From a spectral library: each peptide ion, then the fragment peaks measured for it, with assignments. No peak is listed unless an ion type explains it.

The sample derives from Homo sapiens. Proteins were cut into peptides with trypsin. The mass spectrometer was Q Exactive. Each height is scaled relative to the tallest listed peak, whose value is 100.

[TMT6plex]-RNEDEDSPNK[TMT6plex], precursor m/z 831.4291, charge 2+
112.087=4 = Imm-R-NH3; 230.170=100 = intact tag; 376.275=23 = y1; 386.272=12 = b1; 587.371=24 = y3
601.363=7 = a3; 629.354=7 = b3; 674.404=49 = y4; 727.357=18 = b4-NH3; 744.384=50 = b4
822.917=10 = precursor-NH3 2+; 845.428=6 = a5; 873.425=11 = b5; 918.471=11 = y6; 971.424=15 = b6-NH3
988.452=68 = b6; 1075.491=6 = b7
Certainty: 99%

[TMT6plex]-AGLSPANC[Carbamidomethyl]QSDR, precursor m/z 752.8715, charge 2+
112.087=5 = Imm-R-NH3; 133.042=7 = Imm-C(cam); 141.102=5 = internal-PA-CO; 158.092=21 = y1-NH3; 169.097=6 = internal-PA
171.112=6 = internal-GL; 175.119=58 = y1; 230.170=100 = intact tag; 273.212=21 = a1; 283.139=13 = internal-PAN
301.207=26 = b1; 330.233=8 = a2; 358.228=36 = b2; 360.152=5 = y3-NH3; 443.172=5 = internal-PANC[Carbamidomethyl]
443.318=19 = a3; 471.313=33 = b3; 530.350=10 = a4; 540.335=8 = b4-H2O; 558.343=39 = b4
726.432=7 = b6; 840.477=9 = b7; 947.399=19 = y8; 1034.432=12 = y9; 1204.532=8 = y11
Certainty: 99%